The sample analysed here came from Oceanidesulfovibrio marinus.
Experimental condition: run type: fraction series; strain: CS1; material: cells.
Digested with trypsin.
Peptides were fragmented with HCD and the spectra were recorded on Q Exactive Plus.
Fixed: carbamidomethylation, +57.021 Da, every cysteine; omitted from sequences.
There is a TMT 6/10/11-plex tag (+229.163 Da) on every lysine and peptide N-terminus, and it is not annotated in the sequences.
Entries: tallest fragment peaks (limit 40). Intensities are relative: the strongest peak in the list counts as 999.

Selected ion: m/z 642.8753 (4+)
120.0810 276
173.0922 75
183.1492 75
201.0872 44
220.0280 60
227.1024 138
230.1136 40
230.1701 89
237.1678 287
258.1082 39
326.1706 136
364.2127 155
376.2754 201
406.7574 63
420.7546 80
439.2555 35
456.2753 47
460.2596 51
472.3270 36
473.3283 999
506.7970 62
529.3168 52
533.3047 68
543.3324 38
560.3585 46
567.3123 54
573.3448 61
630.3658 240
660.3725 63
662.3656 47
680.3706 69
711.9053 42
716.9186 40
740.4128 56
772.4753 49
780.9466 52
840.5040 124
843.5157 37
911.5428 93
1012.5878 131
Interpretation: TEIGPIATPEVLQFAEGLPK
Reliability: confident, 99%
Molecular formula: C113[13C]8H196N24[15N]2O34
Monoisotopic mass: 2567.4616 Da
Mass error: +4.1 ppm
Bond coverage: 10 of 19
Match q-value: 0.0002
Organism: Oceanidesulfovibrio marinus
Order not fixed by the main ion series: T1-E2, P5-I6, P9-F14, E16-L18
Assigned peaks:
immonium F 120.0810
int. AT 173.0922
int. AE 201.0872
int. PE 227.1024
cleaved tag 230.1701
y2++ 237.1678
int. AEG 258.1082
int. PEV 326.1706
y1 376.2754
int. PEVL 439.2555
b2 460.2596
y2 473.3283
int. PEVLQ 567.3123
b3 573.3448
b4 630.3658
y5 772.4753
b6 840.5040
y6 843.5157
b7 911.5428
b8 1012.5878